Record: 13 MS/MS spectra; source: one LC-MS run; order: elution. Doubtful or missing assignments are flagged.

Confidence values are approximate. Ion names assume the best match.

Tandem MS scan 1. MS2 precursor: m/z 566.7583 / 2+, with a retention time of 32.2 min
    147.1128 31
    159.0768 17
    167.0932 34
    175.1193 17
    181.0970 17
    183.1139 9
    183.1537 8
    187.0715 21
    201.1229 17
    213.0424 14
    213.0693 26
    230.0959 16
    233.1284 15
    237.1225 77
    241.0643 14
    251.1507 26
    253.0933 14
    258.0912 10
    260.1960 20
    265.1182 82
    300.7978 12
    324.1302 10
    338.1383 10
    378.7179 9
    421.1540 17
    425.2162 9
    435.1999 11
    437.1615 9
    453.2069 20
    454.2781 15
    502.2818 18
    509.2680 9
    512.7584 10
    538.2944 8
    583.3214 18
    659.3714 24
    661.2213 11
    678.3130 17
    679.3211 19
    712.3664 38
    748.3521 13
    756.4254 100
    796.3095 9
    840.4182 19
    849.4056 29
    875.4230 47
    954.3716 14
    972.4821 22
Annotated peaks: 147.1128 = y_1, 260.1960 = y_2, 454.2781 = y_3, 583.3214 = y_4, 712.3664 = y_5, 875.4230 = y_6, 972.4821 = y_7, 258.0912 = b_2, 421.1540 = b_3, 437.1615 = b_6^2, 661.2213 = b_5-18, 230.0959 = a_2
Call: C[+57.0215]PYEEH[+57.0215]IK
Est. probability: 75%
Next best: none close
Observed mass: 1131.502 Da

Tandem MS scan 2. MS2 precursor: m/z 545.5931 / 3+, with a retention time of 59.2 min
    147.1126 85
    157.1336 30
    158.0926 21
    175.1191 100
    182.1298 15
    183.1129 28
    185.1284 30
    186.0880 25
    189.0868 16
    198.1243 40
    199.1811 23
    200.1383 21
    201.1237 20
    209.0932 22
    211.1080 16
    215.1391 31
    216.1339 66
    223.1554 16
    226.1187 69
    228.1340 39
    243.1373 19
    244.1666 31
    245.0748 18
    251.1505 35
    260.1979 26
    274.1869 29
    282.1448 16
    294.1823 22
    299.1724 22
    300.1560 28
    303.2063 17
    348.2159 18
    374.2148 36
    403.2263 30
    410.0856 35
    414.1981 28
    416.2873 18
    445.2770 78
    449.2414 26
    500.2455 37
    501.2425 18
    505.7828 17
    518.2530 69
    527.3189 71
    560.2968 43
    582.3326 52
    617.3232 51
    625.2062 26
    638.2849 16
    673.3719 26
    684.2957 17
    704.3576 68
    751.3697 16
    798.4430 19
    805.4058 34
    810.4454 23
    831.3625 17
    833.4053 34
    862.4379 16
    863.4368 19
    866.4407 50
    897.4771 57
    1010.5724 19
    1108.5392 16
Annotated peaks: 147.1126 = y_1, 260.1979 = y_2, 445.2770 = y_4, 582.3326 = y_5, 348.2159 = y_6^2, 810.4454 = y_7, 897.4771 = y_8, 449.2414 = y_8^2, 1010.5724 = y_9, 505.7828 = y_9^2, 216.1339 = b_2, 625.2062 = b_5, 198.1243 = b_2-18, 299.1724 = internal GQL, 410.0856 = internal C[+47.9847]EE
Call: SKC[+47.9847]EELSDLHGQLK
Est. probability: 85%
Next best: none close
Mods: trioxidation on C3
Monoisotopic mass: 1633.7618 Da
Intensity explained: 28%
Taxon: Rattus norvegicus
Observed mass: 1633.757 Da

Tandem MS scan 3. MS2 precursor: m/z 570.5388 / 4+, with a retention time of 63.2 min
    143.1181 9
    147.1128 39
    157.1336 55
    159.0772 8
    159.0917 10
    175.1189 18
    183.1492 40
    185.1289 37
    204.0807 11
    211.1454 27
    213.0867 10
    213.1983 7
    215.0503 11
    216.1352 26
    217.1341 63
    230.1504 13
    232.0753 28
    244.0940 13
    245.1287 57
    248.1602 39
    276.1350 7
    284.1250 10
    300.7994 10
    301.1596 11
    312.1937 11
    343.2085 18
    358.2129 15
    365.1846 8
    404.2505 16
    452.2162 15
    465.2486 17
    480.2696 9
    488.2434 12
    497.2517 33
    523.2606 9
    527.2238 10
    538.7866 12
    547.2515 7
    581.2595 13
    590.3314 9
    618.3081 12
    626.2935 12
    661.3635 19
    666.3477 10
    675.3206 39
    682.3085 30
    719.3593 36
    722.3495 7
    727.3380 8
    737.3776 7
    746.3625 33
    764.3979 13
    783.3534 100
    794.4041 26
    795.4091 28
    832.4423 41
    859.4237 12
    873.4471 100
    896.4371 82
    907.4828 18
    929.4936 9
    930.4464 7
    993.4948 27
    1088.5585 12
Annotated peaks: 147.1128 = y_1, 248.1602 = y_2, 404.2505 = y_4, 590.3314 = y_5, 661.3635 = y_6, 873.4471 = y_8, 618.3081 = y_11^2, 722.3495 = y_20^3, 185.1289 = b_2, 230.1504 = y_2-18, 157.1336 = a_2, 284.1250 = internal PDA, 301.1596 = internal SGR, 527.2238 = internal PDAWG, 547.2515 = internal PSM[+15.9949]SK, 626.2935 = internal PDAWGV, 159.0917 = W immonium
Call: IASGRPYNPSM[+15.9949]SKPDAWGVTK picked at isotope +1
Est. probability: 98%
Next best: none close
Mods: oxidation on M11
Monoisotopic mass: 2277.1212 Da
Intensity explained: 28%
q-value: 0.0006
Observed mass: 2278.126 Da (M+1 peak)

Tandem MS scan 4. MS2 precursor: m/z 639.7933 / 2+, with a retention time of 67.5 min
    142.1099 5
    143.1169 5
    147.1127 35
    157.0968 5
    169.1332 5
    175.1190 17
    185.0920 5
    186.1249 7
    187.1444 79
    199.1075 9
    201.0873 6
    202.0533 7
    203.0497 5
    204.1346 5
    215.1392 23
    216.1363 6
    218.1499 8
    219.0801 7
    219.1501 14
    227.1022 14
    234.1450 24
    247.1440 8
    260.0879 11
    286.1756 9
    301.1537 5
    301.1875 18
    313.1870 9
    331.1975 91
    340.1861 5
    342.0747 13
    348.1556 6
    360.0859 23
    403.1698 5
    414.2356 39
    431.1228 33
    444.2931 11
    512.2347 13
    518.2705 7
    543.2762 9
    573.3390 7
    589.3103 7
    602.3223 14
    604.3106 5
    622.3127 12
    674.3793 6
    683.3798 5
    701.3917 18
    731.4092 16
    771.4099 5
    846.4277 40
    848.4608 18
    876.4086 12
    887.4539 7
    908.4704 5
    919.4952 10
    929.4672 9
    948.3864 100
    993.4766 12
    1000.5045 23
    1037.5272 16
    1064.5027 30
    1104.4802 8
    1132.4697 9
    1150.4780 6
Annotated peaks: 147.1127 = y_1, 234.1450 = y_2, 331.1975 = y_3, 602.3223 = y_5, 701.3917 = y_6, 848.4608 = y_7, 919.4952 = y_8, 360.0859 = b_3, 431.1228 = b_4, 948.3864 = b_8, 1132.4697 = b_10, 216.1363 = y_2-18, 313.1870 = y_3-18, 683.3798 = y_6-18, 342.0747 = b_3-18, 203.0497 = a_2, 1104.4802 = a_10, 157.0968 = internal PS-28, 185.0920 = internal PS, 201.0873 = internal EA, 219.1501 = internal FV-28, 247.1440 = internal FV, 348.1556 = internal EAF, 518.2705 = internal FVRD
Call: C[+39.9949]SEAFVRDPSK
Est. probability: 70%
Next best: none close
Observed mass: 1277.572 Da

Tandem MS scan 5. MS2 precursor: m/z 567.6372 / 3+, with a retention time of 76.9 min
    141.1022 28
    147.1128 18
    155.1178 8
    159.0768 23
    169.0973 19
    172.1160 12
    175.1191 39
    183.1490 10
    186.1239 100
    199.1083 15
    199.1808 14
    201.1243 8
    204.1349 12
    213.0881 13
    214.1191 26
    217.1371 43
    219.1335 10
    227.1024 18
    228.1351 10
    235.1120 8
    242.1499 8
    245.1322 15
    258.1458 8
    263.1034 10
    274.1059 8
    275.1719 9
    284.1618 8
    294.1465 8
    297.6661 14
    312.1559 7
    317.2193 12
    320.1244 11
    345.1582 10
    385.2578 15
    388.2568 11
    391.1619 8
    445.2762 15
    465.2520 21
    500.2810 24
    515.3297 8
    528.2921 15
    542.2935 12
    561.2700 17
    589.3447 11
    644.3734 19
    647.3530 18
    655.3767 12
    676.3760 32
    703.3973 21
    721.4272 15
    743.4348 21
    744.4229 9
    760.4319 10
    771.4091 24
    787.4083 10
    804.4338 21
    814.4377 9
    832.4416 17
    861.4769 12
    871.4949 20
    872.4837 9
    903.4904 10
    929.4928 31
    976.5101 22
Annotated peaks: 147.1128 = y_1, 204.1349 = y_2, 317.2193 = y_3, 388.2568 = y_4, 703.3973 = y_7, 832.4416 = y_8, 929.4928 = y_9, 465.2520 = y_9^2, 561.2700 = b_5, 771.4091 = b_7, 186.1239 = y_2-18, 814.4377 = y_8-18
Call: VKDM[+15.9949]APLPESEVALGK picked at isotope +1
Est. probability: 99%
Next best: none close
Mods: oxidation on M4
Monoisotopic mass: 1698.8862 Da
Intensity explained: 28%
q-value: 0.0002
Taxon: Rattus norvegicus
Observed mass: 1699.890 Da (M+1 peak)

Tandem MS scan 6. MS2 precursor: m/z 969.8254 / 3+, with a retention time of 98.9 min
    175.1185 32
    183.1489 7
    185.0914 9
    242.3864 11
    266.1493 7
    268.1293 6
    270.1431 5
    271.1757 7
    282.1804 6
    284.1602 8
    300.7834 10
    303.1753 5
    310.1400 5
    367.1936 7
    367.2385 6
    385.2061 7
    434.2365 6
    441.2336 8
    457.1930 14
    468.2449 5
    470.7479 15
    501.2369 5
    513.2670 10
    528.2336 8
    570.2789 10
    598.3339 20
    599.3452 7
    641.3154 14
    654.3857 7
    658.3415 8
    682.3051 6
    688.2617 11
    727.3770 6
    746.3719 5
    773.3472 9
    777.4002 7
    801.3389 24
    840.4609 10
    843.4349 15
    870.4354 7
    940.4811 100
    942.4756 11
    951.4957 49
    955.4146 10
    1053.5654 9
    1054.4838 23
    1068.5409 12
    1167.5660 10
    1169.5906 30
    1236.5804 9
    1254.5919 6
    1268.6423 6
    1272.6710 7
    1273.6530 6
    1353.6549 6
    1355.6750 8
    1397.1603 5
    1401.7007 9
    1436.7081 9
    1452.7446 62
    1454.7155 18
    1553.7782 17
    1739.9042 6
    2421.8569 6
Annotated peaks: 175.1185 = y_1, 303.1753 = y_2, 746.3719 = y_6, 843.4349 = y_7, 940.4811 = y_8, 470.7479 = y_8^2, 1068.5409 = y_9, 1169.5906 = y_10, 1268.6423 = y_11, 1355.6750 = y_12, 1452.7446 = y_13, 1553.7782 = y_14, 777.4002 = y_14^2, 1739.9042 = y_16, 870.4354 = y_16^2, 1053.5654 = y_20^2, 441.2336 = b_4, 570.2789 = b_5, 641.3154 = b_6, 801.3389 = b_7, 955.4146 = b_9, 1054.4838 = b_10, 1167.5660 = b_11, 1254.5919 = b_12, 1353.6549 = b_13, 1454.7155 = b_14, 1236.5804 = b_12-18, 1436.7081 = b_14-18, 183.1489 = a_2, 773.3472 = a_7, 185.0914 = internal PS, 266.1493 = internal PSV-18, 284.1602 = internal PSV, 385.2061 = internal SVTP, 457.1930 = internal PTEE, 513.2670 = internal PSVTQ, 688.2617 = internal PTEEAC[+57.0215]
Call: LPTEEAC[+57.0215]PGVLSVTPSVTQPPGKEEQR picked at isotope +1
Est. probability: 95%
Next best: none close
Mods: carbamidomethylation on C7
Monoisotopic mass: 2905.4491 Da
Intensity explained: 70%
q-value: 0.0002
Taxon: Rattus norvegicus
Observed mass: 2906.454 Da (M+1 peak)

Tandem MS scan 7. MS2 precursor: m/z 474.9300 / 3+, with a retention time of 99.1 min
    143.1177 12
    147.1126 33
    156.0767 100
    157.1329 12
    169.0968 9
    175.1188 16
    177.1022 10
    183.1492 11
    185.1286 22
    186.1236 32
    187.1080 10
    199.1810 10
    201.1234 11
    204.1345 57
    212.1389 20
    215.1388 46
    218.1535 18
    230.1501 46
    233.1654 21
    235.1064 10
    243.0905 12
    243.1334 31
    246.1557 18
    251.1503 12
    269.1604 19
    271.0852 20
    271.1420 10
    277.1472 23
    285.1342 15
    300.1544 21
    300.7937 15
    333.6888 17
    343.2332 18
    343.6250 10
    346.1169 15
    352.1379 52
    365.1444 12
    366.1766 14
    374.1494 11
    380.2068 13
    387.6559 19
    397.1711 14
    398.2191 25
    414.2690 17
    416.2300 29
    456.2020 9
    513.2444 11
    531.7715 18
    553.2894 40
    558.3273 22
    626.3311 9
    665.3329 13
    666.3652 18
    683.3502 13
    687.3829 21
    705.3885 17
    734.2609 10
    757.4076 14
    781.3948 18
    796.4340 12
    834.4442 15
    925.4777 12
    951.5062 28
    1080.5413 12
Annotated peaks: 156.0767 = y_1, 269.1604 = y_2, 416.2300 = y_3, 553.2894 = y_4, 277.1472 = y_4^2, 666.3652 = y_5, 333.6888 = y_5^2, 781.3948 = y_6, 951.5062 = y_8, 1080.5413 = y_9, 230.1501 = b_2, 343.2332 = b_3, 757.4076 = b_7, 251.1503 = y_2-18, 398.2191 = y_3-18, 531.7715 = y_9-18^2, 212.1389 = b_2-18, 300.1544 = internal IEG, 366.1766 = internal DIH, 513.2444 = internal DIHF
Call: TKIEGLDIHFIH
Est. probability: 99%
Next best: none close
Mods: none
Monoisotopic mass: 1421.7667 Da
Intensity explained: 39%
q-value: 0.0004
Taxon: Rattus norvegicus
Observed mass: 1421.768 Da

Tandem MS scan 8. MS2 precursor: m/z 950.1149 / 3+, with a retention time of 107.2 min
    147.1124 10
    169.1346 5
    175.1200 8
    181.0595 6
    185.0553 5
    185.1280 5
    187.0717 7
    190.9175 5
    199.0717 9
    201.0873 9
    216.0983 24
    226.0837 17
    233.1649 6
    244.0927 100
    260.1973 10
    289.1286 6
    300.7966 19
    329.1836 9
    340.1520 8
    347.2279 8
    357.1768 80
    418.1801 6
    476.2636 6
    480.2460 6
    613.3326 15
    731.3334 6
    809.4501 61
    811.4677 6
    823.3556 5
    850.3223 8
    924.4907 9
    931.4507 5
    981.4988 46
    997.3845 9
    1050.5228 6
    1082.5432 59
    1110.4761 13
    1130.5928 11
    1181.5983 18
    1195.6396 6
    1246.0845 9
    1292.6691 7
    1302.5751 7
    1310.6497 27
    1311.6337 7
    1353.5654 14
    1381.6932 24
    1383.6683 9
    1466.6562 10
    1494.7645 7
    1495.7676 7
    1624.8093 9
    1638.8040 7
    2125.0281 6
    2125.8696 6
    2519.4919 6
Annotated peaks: 147.1124 = y_1, 260.1973 = y_2, 347.2279 = y_3, 476.2636 = y_4, 613.3326 = y_5, 809.4501 = y_7, 924.4907 = y_8, 981.4988 = y_9, 1082.5432 = y_10, 1181.5983 = y_11, 1310.6497 = y_12, 1381.6932 = y_13, 1494.7645 = y_14, 1246.0845 = y_22^2, 244.0927 = b_2, 357.1768 = b_3, 1353.5654 = b_11, 1466.6562 = b_12, 1292.6691 = y_12-18, 226.0837 = b_2-18, 340.1520 = b_3-17, 216.0983 = a_2, 329.1836 = a_3, 185.1280 = internal IA, 201.0873 = internal AE, 1495.7676 = y_14 M+1
Call: NELFTDSEC[+57.0215]KEIAEVTGDPVHESLK picked at isotope +1
Est. probability: 99%
Next best: none close
Mods: carbamidomethylation on C9
Monoisotopic mass: 2846.3280 Da
Intensity explained: 73%
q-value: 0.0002
Taxon: Rattus norvegicus
Observed mass: 2847.323 Da (M+1 peak)

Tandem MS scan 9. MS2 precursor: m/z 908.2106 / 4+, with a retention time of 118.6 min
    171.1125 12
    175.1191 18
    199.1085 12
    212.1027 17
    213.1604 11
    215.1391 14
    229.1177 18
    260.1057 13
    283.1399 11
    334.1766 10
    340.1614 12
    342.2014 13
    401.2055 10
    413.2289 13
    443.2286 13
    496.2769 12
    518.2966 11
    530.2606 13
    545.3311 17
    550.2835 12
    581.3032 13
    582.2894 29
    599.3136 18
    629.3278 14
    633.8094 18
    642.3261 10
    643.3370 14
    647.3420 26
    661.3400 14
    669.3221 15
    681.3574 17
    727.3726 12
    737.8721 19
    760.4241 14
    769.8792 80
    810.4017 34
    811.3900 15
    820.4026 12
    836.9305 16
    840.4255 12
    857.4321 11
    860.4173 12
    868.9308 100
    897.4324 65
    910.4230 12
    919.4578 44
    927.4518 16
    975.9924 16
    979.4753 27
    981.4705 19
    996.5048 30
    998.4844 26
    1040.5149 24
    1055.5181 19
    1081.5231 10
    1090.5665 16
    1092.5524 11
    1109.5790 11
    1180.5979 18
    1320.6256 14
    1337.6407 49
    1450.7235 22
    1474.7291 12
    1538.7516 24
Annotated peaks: 175.1191 = y_1, 413.2289 = y_3, 550.2835 = y_4, 810.4017 = y_6, 897.4324 = y_7, 996.5048 = y_8, 1109.5790 = y_9, 1538.7516 = y_14, 769.8792 = y_14^2, 820.4026 = y_15^2, 868.9308 = y_16^2, 919.4578 = y_17^2, 975.9924 = y_18^2, 1040.5149 = y_19^2, 443.2286 = b_5, 599.3136 = b_7, 727.3726 = b_8, 927.4518 = b_10, 998.4844 = b_11, 1055.5181 = b_12, 1337.6407 = b_16, 1450.7235 = b_17, 979.4753 = y_8-17, 1092.5524 = y_9-17, 811.3900 = y_15-18^2, 836.9305 = y_16-64^2, 860.4173 = y_16-17^2, 581.3032 = b_7-18, 582.2894 = b_7-17, 910.4230 = b_10-17, 981.4705 = b_11-17, 1320.6256 = b_16-17, 171.1125 = internal LG, 199.1085 = internal TP, 212.1027 = internal GPG, 213.1604 = internal LV, 215.1391 = internal LT, 229.1177 = internal VE, 283.1399 = internal AGPG, 342.2014 = internal LVE
Call: GTGNLGVQEAAGPGGALVELTPTPGGM[+15.9949]ALVSPYHTHR picked at isotope +1
Est. probability: 65%
Next best: GTGNLGVQEAAGPGGALVELTPTP[+15.9949]GGMALVSPYHTHR picked at isotope +1, 30%
Taxon: Rattus norvegicus
Observed mass: 3628.813 Da (M+1 peak)

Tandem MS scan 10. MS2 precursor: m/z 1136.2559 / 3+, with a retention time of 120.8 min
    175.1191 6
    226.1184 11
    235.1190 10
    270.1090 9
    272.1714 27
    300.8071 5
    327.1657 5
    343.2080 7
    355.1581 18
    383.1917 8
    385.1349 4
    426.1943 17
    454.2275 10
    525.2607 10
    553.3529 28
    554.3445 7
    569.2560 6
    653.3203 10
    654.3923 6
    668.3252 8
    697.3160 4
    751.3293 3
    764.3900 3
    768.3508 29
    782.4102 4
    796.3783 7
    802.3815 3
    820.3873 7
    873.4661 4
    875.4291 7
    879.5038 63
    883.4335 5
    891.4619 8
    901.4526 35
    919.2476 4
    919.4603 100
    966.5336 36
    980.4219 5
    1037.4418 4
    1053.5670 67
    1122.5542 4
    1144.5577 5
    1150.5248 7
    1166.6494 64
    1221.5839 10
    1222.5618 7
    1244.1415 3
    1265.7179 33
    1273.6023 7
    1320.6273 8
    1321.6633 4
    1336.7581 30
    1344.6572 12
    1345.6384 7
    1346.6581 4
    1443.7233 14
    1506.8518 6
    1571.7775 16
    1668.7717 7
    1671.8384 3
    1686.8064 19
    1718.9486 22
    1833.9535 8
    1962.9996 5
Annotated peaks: 175.1191 = y_1, 272.1714 = y_2, 343.2080 = y_3, 654.3923 = y_6, 879.5038 = y_8, 966.5336 = y_9, 1053.5670 = y_10, 1166.6494 = y_11, 1265.7179 = y_12, 1336.7581 = y_13, 1506.8518 = y_15, 1718.9486 = y_17, 1833.9535 = y_18, 235.1190 = b_2, 820.3873 = b_8, 919.4603 = b_9, 1273.6023 = b_12, 1344.6572 = b_13, 1443.7233 = b_14, 1571.7775 = b_15, 1686.8064 = b_16, 802.3815 = b_8-18, 901.4526 = b_9-18, 883.4335 = b_17-18^2, 891.4619 = a_9, 226.1184 = internal PQ, 270.1090 = internal PDG, 327.1657 = internal PQT, 355.1581 = internal PQE, 383.1917 = internal PDGL, 385.1349 = internal DPDG, 426.1943 = internal PQEA, 454.2275 = internal VPQE, 653.3203 = internal PQEAVQ
Call: HPALGENTVPQEAVQDPDGLAVISSPQTPLAPR picked at isotope +2
Est. probability: 99%
Next best: none close
Mods: none
Monoisotopic mass: 3403.7372 Da
Intensity explained: 77%
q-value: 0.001
Taxon: Rattus norvegicus
Observed mass: 3405.746 Da (M+2 peak)

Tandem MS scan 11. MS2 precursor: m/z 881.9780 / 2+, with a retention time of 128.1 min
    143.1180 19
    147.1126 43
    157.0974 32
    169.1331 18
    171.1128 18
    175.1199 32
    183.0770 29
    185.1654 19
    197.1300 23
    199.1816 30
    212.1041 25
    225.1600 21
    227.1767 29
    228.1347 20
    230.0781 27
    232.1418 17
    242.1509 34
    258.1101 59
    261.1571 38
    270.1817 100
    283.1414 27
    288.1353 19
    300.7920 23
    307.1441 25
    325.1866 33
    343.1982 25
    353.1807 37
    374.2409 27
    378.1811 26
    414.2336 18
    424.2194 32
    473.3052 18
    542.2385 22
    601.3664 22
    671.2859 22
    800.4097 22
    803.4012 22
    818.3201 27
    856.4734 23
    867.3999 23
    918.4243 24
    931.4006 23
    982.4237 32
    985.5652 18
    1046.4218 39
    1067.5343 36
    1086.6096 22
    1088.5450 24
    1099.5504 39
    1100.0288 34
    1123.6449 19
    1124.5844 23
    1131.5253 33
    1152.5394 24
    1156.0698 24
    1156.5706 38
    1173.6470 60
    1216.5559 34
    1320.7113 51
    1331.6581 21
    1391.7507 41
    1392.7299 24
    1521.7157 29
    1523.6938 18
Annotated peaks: 147.1126 = y_1, 261.1571 = y_2, 374.2409 = y_3, 473.3052 = y_4, 601.3664 = y_5, 985.5652 = y_9, 1086.6096 = y_10, 1173.6470 = y_11, 1320.7113 = y_12, 1391.7507 = y_13, 258.1101 = b_3, 183.0770 = b_2-18, 353.1807 = b_4-18, 424.2194 = b_5-18, 242.1509 = internal AGL
Call: EAGLAFSTGDVIQVINK picked at isotope +1
Est. probability: 99%
Next best: none close
Mods: none
Monoisotopic mass: 1760.9309 Da
Intensity explained: 29%
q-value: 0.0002
Observed mass: 1761.941 Da (M+1 peak)

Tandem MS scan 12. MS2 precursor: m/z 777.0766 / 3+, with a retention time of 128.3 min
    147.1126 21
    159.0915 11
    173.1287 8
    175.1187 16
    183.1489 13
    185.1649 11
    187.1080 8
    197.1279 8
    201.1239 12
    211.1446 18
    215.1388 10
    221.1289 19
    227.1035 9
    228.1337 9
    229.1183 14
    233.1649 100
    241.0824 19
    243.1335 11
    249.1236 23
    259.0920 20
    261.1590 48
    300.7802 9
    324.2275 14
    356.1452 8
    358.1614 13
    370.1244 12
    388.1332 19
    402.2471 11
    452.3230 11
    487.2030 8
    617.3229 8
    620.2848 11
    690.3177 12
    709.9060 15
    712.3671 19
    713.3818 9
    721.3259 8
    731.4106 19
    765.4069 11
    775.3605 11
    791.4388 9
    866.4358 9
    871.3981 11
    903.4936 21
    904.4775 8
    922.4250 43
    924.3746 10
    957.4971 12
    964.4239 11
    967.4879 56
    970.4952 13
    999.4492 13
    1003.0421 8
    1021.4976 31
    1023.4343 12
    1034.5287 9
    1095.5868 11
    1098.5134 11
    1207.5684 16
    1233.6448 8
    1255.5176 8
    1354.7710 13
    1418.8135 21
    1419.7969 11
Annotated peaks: 147.1126 = y_1, 967.4879 = y_9, 1095.5868 = y_10, 1418.8135 = y_13, 709.9060 = y_13^2, 791.4388 = y_14^2, 1034.5287 = y_18^2, 261.1590 = b_2, 1233.6448 = b_10, 903.4936 = y_9-64, 233.1649 = a_2, 324.2275 = internal PLL, 358.1614 = internal EEV, 370.1244 = internal EEE-18, 388.1332 = internal EEE, 452.3230 = internal PLLK, 487.2030 = internal EEEV
Call: FLEEEVYPLLKPYGSVM[+15.9949]AVK picked at isotope +1
Est. probability: 80%
Next best: none close
Observed mass: 2328.208 Da (M+1 peak)

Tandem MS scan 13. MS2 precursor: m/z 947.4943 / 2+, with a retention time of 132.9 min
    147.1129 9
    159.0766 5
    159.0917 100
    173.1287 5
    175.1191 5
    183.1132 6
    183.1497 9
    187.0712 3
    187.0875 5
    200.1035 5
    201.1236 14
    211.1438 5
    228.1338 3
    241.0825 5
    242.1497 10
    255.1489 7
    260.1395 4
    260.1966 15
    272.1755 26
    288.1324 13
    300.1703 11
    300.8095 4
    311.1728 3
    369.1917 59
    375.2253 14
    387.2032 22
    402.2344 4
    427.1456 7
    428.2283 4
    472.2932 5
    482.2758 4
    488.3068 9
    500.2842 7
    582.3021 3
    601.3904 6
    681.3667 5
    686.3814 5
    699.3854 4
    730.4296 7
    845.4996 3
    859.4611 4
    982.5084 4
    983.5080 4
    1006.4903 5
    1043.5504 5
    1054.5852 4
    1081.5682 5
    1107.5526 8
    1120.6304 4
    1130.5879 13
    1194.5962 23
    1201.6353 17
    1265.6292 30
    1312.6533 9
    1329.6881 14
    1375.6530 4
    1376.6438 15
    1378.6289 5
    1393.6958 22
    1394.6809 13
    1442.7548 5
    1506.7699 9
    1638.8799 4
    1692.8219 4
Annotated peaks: 147.1129 = y_1, 260.1966 = y_2, 375.2253 = y_3, 488.3068 = y_4, 601.3904 = y_5, 730.4296 = y_6, 859.4611 = y_7, 1107.5526 = y_9, 1194.5962 = y_10, 1265.6292 = y_11, 1393.6958 = y_12, 1506.7699 = y_13, 1692.8219 = y_14, 201.1236 = b_2, 387.2032 = b_3, 500.2842 = b_4, 699.3854 = b_6, 1130.5879 = y_10-64, 1201.6353 = y_11-64, 1329.6881 = y_12-64, 1375.6530 = y_12-18, 1376.6438 = y_12-17, 183.1132 = b_2-18, 369.1917 = b_3-18, 482.2758 = b_4-18, 681.3667 = b_6-18, 173.1287 = a_2, 472.2932 = a_4, 159.0766 = internal AS, 200.1035 = internal QA, 242.1497 = internal IQ, 260.1395 = internal TW-28, 272.1755 = internal WI-28, 288.1324 = internal TW, 300.1703 = internal WI, 428.2283 = internal WIQ, 159.0917 = W immonium
Call: VTWIQASTM[+15.9949]EELLDLK picked at isotope +1
Est. probability: 99%
Next best: none close
Mods: oxidation on M9
Monoisotopic mass: 1891.9601 Da
Intensity explained: 79%
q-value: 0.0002
Taxon: Rattus norvegicus
Observed mass: 1892.974 Da (M+1 peak)

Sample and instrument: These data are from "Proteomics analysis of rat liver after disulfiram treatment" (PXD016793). Sample source (organism): Rattus norvegicus. The sample: strain: Sprague-Dawley; material: liver; treatment: none (standard diet alone); dose: 0 mg/kg body weight; medium: standard diet; time: 12 weeks. Proteolysis was carried out with trypsin. Run on Q Exactive, fragmented with HCD.